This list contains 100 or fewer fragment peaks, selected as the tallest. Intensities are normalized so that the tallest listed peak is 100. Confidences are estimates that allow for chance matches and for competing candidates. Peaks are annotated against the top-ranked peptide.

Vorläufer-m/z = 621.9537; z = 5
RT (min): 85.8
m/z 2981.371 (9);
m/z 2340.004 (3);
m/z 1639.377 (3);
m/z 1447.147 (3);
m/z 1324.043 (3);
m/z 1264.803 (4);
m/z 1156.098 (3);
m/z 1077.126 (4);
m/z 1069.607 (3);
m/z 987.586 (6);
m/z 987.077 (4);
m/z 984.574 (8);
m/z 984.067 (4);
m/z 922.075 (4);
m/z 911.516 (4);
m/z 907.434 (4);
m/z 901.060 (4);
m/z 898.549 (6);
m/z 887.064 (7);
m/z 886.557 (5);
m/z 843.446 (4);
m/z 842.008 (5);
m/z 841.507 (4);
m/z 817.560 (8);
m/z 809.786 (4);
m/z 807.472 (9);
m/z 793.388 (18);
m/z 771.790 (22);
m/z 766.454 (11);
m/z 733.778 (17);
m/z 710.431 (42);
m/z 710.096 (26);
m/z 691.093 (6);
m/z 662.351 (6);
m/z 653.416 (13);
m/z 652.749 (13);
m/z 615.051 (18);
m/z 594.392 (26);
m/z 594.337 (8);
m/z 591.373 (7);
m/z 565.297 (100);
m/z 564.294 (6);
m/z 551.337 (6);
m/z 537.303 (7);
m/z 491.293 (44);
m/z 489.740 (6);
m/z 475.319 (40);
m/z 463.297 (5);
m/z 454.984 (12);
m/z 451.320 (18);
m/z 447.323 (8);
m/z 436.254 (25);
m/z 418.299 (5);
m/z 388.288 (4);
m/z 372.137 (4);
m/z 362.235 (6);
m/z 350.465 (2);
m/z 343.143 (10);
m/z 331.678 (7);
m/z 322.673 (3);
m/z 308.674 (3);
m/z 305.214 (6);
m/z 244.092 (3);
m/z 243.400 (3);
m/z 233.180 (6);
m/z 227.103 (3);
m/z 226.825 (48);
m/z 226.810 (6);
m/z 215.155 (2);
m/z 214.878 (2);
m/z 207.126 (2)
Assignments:
817.560,y(4)
454.984,y(6)^3+
886.557,y(9)^2+
591.373,y(9)^3+
922.075,y(10)^2+
615.051,y(10)^3+
652.749,y(11)^3+
691.093,y(12)^3+
710.096,y(13)^3+
733.778,y(14)^3+
771.790,y(15)^3+
436.254,b(1)
565.297,b(2)
662.351,b(3)
793.388,b(4)
907.434,b(5)
537.303,a(2)
244.092,internal AGD
343.143,internal PMN
305.214,cleaved tag
710.431,y(13)^3+ isotope
887.064,y(9)^2+ isotope
Potential peptides: {"(+304.21)-MEPMNAGDLAFFDK(+304.21)IPLK(+304.21)R": "low, 50%", "(+304.21)-MEPMNAGDIAFFDK(+304.21)IPLK(+304.21)R": "low, 50%"}
Measured neutral mass: 3104.732 Da

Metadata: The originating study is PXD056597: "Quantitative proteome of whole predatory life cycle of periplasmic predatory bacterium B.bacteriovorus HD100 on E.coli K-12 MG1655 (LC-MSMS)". Sampled organism(s): Bdellovibrio bacteriovorus HD100. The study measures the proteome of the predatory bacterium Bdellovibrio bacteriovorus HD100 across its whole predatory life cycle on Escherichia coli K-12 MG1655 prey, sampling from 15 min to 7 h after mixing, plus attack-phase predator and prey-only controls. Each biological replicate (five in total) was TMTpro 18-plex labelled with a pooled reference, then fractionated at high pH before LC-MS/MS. Sample details: strain: HD100 and K-12 MG1655; material: cell pellet; genotype: wild type; medium: Ca/HEPES buffer. Enzymatic digestion was performed using trypsin. Instrument | Orbitrap Fusion Lumos.